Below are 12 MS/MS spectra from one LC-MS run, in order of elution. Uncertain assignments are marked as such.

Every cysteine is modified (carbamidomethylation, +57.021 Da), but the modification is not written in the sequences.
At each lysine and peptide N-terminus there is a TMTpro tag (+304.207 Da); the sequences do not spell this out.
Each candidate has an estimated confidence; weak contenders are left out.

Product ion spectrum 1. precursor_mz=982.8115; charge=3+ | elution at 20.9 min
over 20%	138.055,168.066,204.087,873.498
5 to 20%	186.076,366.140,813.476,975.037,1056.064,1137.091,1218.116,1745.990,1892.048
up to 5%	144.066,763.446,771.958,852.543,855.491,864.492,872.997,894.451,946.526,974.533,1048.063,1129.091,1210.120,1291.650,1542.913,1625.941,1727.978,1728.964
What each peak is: none
Possible peptides: unknown

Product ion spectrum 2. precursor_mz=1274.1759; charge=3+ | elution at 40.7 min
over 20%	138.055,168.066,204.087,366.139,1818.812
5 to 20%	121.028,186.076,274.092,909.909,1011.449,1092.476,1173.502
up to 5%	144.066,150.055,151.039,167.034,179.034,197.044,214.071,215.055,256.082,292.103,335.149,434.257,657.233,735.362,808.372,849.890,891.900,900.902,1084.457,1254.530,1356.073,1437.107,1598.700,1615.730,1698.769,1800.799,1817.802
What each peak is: 335.149 [y2], 434.257 [b1], 735.362 [b3], 138.055 [oxonium HexNAc fragment], 144.066 [oxonium HexNAc fragment], 168.066 [oxonium HexNAc-2H2O], 186.076 [oxonium HexNAc-H2O], 204.087 [oxonium HexNAc], 274.092 [oxonium NeuAc-H2O], 292.103 [oxonium NeuAc], 366.139 [oxonium HexHexNAc], 657.233 [oxonium HexHexNAcNeuAc], 808.372 [Y0²⁺], 909.909 [Y1²⁺], 1011.449 [Y2²⁺], 1092.476 [Y3²⁺], 1173.502 [Y4²⁺], 1254.530 [Y5²⁺], 1615.730 [Y0], 1818.812 [Y1]
Possible peptides: {"EWDN[+2204.7724]TTTECR": "probable, 90%"}
Calculated mass: 3819.4993 Da
Precursor mass error: +1.7 ppm
Cleavages seen: 3 of 9

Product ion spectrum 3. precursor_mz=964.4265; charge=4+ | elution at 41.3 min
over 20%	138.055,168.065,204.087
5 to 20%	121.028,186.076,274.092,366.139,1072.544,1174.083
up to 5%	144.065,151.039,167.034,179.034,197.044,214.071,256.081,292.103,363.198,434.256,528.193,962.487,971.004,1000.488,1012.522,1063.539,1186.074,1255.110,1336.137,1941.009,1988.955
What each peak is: none
Possible peptides: none found

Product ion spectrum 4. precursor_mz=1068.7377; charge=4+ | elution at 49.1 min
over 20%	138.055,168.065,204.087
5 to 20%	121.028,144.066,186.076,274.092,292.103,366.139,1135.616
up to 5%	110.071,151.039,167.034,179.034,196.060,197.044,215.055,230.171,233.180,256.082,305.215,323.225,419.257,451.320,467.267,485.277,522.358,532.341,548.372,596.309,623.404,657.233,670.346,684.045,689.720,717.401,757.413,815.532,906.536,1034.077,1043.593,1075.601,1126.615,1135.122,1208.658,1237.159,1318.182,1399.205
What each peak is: 451.320 [y1], 522.358 [y2], 623.404 [y3], 419.257 [b1], 532.341 [b2], 906.536 [b5], 1043.593 [b6], 138.055 [oxonium HexNAc fragment], 144.066 [oxonium HexNAc fragment], 168.065 [oxonium HexNAc-2H2O], 186.076 [oxonium HexNAc-H2O], 204.087 [oxonium HexNAc], 274.092 [oxonium NeuAc-H2O], 292.103 [oxonium NeuAc], 366.139 [oxonium HexHexNAc], 657.233 [oxonium HexHexNAcNeuAc], 689.720 [Y0³⁺], 757.413 [Y1³⁺], 1034.077 [Y0²⁺], 1135.616 [Y1²⁺], 1237.159 [Y2²⁺], 1318.182 [Y3²⁺], 1399.205 [Y4²⁺], 110.071 [immonium H], 305.215 [tag ion]
Possible peptides: {"NLFLNHSENATAK, glycosylated (about 2205 Da of glycan, composition uncertain)": "probable, 90%"}

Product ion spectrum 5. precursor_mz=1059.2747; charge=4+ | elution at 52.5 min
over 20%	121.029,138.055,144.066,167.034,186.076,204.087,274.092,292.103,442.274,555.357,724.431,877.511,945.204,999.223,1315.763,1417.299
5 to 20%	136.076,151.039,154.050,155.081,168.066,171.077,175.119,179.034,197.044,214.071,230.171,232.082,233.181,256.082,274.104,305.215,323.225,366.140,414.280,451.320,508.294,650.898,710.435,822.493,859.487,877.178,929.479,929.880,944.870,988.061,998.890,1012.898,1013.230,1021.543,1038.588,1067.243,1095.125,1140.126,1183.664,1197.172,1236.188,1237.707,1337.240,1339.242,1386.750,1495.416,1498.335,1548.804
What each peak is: 175.119 [y1], 1183.664 [y11], 1038.588 [y16²⁺], 1095.125 [y17²⁺], 442.274 [b1], 555.357 [b2], 650.898 [b6²⁺], 724.431 [b7²⁺], 822.493 [b9²⁺], 988.061 [b12²⁺], 414.280 [a1], 138.055 [oxonium HexNAc fragment], 144.066 [oxonium HexNAc fragment], 168.066 [oxonium HexNAc-2H2O], 186.076 [oxonium HexNAc-H2O], 204.087 [oxonium HexNAc], 274.092 [oxonium NeuAc-H2O], 292.103 [oxonium NeuAc], 366.140 [oxonium HexHexNAc], 877.511 [Y0³⁺], 945.204 [Y1³⁺], 1315.763 [Y0²⁺], 1417.299 [Y1²⁺], 305.215 [tag ion]
Possible peptides: {"HIPSKEFPVTETPLVTAR + O-linked sugar of composition HexNAc2Hex2NeuAc3 (+1603.551 Da) (site open)": "probable, 90%"}

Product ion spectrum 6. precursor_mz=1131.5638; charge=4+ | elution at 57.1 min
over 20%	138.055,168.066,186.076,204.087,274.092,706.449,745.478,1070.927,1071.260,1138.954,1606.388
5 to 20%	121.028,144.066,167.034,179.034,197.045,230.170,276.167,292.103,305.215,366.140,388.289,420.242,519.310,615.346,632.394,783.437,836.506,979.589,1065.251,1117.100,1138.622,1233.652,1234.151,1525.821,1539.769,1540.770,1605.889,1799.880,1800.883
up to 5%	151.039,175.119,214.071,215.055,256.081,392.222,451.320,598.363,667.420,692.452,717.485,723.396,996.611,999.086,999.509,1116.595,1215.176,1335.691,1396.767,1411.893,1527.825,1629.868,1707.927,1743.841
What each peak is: 175.119 [y1], 276.167 [y2], 615.346 [y5], 783.437 [y7], 392.222 [y7²⁺], 999.509 [y9], 1539.769 [y14], 1799.880 [y16], 1116.595 [y17²⁺], 1233.652 [y19²⁺], 420.242 [b1], 519.310 [b2], 632.394 [b3], 745.478 [b4], 979.589 [b6], 1411.893 [b7], 706.449 [b7²⁺], 836.506 [b9²⁺], 999.086 [b12²⁺], 717.485 [a4], 138.055 [oxonium HexNAc fragment], 144.066 [oxonium HexNAc fragment], 168.066 [oxonium HexNAc-2H2O], 186.076 [oxonium HexNAc-H2O], 204.087 [oxonium HexNAc], 274.092 [oxonium NeuAc-H2O], 292.103 [oxonium NeuAc], 366.140 [oxonium HexHexNAc], 1070.927 [Y0³⁺], 1138.622 [Y1³⁺], 1605.889 [Y0²⁺], 667.420 [PHK internal], 305.215 [tag ion], 1071.260 [Y0³⁺+i], 1117.100 [y17²⁺+i], 1234.151 [y19²⁺+i], 1540.770 [y14+i], 1606.388 [Y0²⁺+i], 1800.883 [y16+i]
Possible peptides: {"DVLLPHKPYPEVSQSEPAPLETR plus O-linked sugar of composition HexNAc2Hex2NeuAc2 (+1312.455 Da), site not determined": "probable, 90%"}

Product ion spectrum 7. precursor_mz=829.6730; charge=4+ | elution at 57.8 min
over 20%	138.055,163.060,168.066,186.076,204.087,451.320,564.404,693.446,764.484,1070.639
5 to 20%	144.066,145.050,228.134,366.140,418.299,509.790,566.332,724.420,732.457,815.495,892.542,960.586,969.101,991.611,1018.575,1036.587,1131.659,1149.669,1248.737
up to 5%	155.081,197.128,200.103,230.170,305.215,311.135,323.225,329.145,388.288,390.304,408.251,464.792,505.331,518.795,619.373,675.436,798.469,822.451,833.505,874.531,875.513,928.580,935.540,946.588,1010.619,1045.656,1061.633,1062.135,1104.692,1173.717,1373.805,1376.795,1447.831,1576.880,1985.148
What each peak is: 451.320 [y1], 564.404 [y2], 693.446 [y3], 764.484 [y4], 892.542 [y5], 991.611 [y6], 1104.692 [y7], 418.299 [b1], 505.331 [b2], 619.373 [b3], 732.457 [b4], 833.505 [b5], 946.588 [b6], 1045.656 [b7], 1173.717 [b8], 1373.805 [b10], 675.436 [y3-H2O], 874.531 [y5-H2O], 875.513 [y5-NH3], 815.495 [b5-H2O], 928.580 [b6-H2O], 390.304 [a1], 138.055 [oxonium HexNAc fragment], 144.066 [oxonium HexNAc fragment], 168.066 [oxonium HexNAc-2H2O], 186.076 [oxonium HexNAc-H2O], 204.087 [oxonium HexNAc], 366.140 [oxonium HexHexNAc], 969.101 [Y0²⁺], 1070.639 [Y1²⁺], 200.103 [QA internal], 228.134 [NL internal], 311.135 [QAE-H2O internal], 329.145 [QAE internal], 305.215 [tag ion]
Possible peptides: {"ISN[+1378.4757]LTIVQAEIK": "probable, 90%"}
Calculated mass: 3314.6611 Da
Precursor mass error: +0.5 ppm
Cleavages seen: 11 of 11

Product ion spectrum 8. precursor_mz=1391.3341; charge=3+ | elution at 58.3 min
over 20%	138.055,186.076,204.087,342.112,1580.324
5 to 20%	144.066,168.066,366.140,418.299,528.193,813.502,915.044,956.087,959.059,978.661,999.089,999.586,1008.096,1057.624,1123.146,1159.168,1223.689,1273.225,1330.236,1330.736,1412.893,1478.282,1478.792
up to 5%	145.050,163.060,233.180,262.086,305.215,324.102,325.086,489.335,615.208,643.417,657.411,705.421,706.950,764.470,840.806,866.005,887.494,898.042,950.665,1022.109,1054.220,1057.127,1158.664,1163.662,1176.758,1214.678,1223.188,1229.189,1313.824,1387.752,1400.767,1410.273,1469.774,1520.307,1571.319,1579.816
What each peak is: 342.112 [y2], 615.208 [y5], 418.299 [b1], 489.335 [b2], 978.661 [b4], 1176.758 [b6], 1313.824 [b7], 657.411 [b7²⁺], 1412.893 [b8], 706.950 [b8²⁺], 813.502 [b10²⁺], 956.087 [b13²⁺], 1057.127 [b15²⁺], 1387.752 [b21²⁺], 324.102 [y2-H2O], 898.042 [b12-NH3²⁺], 950.665 [a4], 138.055 [oxonium HexNAc fragment], 144.066 [oxonium HexNAc fragment], 168.066 [oxonium HexNAc-2H2O], 186.076 [oxonium HexNAc-H2O], 204.087 [oxonium HexNAc], 366.140 [oxonium HexHexNAc], 528.193 [oxonium Hex2HexNAc], 1478.282 [Y0²⁺], 1579.816 [Y1²⁺], 262.086 [TC internal], 305.215 [tag ion], 1478.792 [Y0²⁺+i]
Possible peptides: {"LAGKPTHVN[+1216.4229]VSVVMAEVDGTCY": "probable, 90%"}
Calculated mass: 4170.9720 Da
Precursor mass error: +2.0 ppm
Cleavages seen: 12 of 21

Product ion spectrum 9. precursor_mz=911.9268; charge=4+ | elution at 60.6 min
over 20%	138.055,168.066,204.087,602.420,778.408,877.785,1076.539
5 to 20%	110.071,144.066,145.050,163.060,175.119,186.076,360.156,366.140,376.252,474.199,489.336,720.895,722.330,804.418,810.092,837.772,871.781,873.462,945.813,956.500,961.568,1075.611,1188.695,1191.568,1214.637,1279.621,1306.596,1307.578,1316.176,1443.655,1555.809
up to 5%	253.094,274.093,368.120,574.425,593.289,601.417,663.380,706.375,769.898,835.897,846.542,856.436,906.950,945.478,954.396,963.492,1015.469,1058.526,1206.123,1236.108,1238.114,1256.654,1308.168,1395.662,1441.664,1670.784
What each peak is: 175.119 [y1], 873.462 [y7], 376.252 [b1], 489.336 [b2], 602.420 [b3], 846.542 [b5], 961.568 [b6], 1075.611 [b7], 1188.695 [b8], 663.380 [b9²⁺], 720.895 [b10²⁺], 1555.809 [b11], 778.408 [b11²⁺], 906.950 [b13²⁺], 963.492 [b14²⁺], 856.436 [y7-NH3], 769.898 [b11-NH3²⁺], 574.425 [a3], 138.055 [oxonium HexNAc fragment], 144.066 [oxonium HexNAc fragment], 168.066 [oxonium HexNAc-2H2O], 186.076 [oxonium HexNAc-H2O], 204.087 [oxonium HexNAc], 366.140 [oxonium HexHexNAc], 810.092 [Y0³⁺], 877.785 [Y1³⁺], 945.478 [Y2³⁺], 1214.637 [Y0²⁺], 1316.176 [Y1²⁺], 253.094 [HD internal], 360.156 [PFD internal], 368.120 [HDD internal], 474.199 [PFDN internal], 110.071 [immonium H], 945.813 [Y2³⁺+i]
Possible peptides: {"ALLPFDNLHDDPCLLTN[+1216.4229]R": "probable, 90%"}
Calculated mass: 3643.6770 Da
Precursor mass error: +0.3 ppm
Cleavages seen: 13 of 17

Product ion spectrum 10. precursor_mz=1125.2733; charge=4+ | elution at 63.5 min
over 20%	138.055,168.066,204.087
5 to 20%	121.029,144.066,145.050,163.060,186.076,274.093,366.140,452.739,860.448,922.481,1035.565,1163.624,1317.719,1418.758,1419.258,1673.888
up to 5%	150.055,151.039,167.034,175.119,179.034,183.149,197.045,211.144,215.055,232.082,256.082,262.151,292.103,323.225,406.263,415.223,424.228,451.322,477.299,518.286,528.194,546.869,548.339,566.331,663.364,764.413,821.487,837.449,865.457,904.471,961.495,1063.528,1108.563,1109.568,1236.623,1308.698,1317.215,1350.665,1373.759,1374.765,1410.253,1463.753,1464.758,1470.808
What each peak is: 175.119 [y1], 262.151 [y2], 1470.808 [y13], 406.263 [b1], 477.299 [b2], 548.339 [b3], 663.364 [b4], 764.413 [b5], 865.457 [b6], 922.481 [b7], 1035.565 [b8], 1163.624 [b9], 1373.759 [b11], 904.471 [b7-H2O], 138.055 [oxonium HexNAc fragment], 144.066 [oxonium HexNAc fragment], 168.066 [oxonium HexNAc-2H2O], 186.076 [oxonium HexNAc-H2O], 204.087 [oxonium HexNAc], 366.140 [oxonium HexHexNAc], 528.194 [oxonium Hex2HexNAc], 1317.215 [Y0²⁺], 1418.758 [Y1²⁺], 183.149 [PI-CO internal], 211.144 [PI internal], 566.331 [PILNQ internal], 1317.719 [Y0²⁺+i], 1374.765 [b11+i], 1419.258 [Y1²⁺+i]
Possible peptides: {"TAADTTGLQPILNQFTPANISR carrying about 1865 Da of N-glycan of unsettled composition": "probable, 90%"}

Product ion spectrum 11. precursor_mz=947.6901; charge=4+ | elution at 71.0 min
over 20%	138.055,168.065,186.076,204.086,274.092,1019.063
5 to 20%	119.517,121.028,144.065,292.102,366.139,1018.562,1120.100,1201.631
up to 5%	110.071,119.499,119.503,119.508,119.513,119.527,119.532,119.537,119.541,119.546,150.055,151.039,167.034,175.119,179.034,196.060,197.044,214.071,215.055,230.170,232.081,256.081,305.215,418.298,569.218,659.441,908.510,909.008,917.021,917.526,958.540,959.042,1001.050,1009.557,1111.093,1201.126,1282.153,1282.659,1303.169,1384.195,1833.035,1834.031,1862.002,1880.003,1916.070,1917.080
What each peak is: 175.119 [y1], 418.298 [b1], 659.441 [b4], 138.055 [oxonium HexNAc fragment], 144.065 [oxonium HexNAc fragment], 168.065 [oxonium HexNAc-2H2O], 186.076 [oxonium HexNAc-H2O], 204.086 [oxonium HexNAc], 274.092 [oxonium NeuAc-H2O], 292.102 [oxonium NeuAc], 366.139 [oxonium HexHexNAc], 917.021 [Y0²⁺], 1018.562 [Y1²⁺], 1120.100 [Y2²⁺], 1201.126 [Y3²⁺], 1282.153 [Y4²⁺], 1833.035 [Y0], 305.215 [tag ion], 917.526 [Y0²⁺+i], 1019.063 [Y1²⁺+i], 1201.631 [Y3²⁺+i], 1282.659 [Y4²⁺+i], 1834.031 [Y0+i]
Possible peptides: {"LGALN[+1954.7036]SSLQLLEDR": "probable, 90%"}
Calculated mass: 3786.7364 Da
Precursor mass error: -1.3 ppm
Cleavages seen: 3 of 13

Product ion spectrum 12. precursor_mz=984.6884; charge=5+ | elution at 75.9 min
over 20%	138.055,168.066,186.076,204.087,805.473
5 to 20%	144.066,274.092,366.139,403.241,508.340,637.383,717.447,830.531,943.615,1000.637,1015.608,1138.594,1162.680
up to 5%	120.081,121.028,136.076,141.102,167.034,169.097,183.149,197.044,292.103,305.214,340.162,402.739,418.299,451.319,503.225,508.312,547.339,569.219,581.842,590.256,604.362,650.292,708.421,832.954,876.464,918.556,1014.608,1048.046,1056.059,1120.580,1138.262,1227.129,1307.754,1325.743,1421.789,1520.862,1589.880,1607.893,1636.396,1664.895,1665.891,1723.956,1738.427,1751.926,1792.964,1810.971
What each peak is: 451.319 [y1], 508.340 [y2], 637.383 [y3], 708.421 [y4], 805.473 [y5], 403.241 [y5²⁺], 918.556 [y6], 1015.608 [y7], 508.312 [y7²⁺], 1162.680 [y8], 581.842 [y8²⁺], 1325.743 [y9], 1664.895 [y12], 832.954 [y12²⁺], 1751.926 [y13], 876.464 [y13²⁺], 418.299 [b1], 547.339 [b2], 604.362 [b3], 717.447 [b4], 830.531 [b5], 943.615 [b6], 1000.637 [b7], 1307.754 [b10], 1421.789 [b11], 1520.862 [b12], 1607.893 [b13], 1589.880 [b13-H2O], 138.055 [oxonium HexNAc fragment], 144.066 [oxonium HexNAc fragment], 168.066 [oxonium HexNAc-2H2O], 186.076 [oxonium HexNAc-H2O], 204.087 [oxonium HexNAc], 366.139 [oxonium HexHexNAc], 1636.396 [Y0²⁺], 1810.971 [Y1+Fuc²⁺], 141.102 [PA-CO internal], 169.097 [PA internal], 340.162 [PNQ internal], 503.225 [PNQY internal], 650.292 [PNQYF internal], 120.081 [immonium F], 136.076 [immonium Y], 305.214 [tag ion], 1665.891 [y12+i]
Possible peptides: {"LEGLLLGYGSNVSPNQYFPLPAEGK with an N-glycan of about 1648 Da, composition not settled": "probable, 90%"}

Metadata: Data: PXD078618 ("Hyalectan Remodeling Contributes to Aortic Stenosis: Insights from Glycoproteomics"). The sample derives from Homo sapiens. Sample conditions: material: aortic valve leaflet; extract: guanidine HCl extract, glycopeptide enriched (HILIC-Z); multiplexed groups: control valve, noncalcified and calcified regions of diseased valve, pooled reference. The proteins underwent trypsin digestion. Instrument: Orbitrap Ascend; fragmentation: HCD.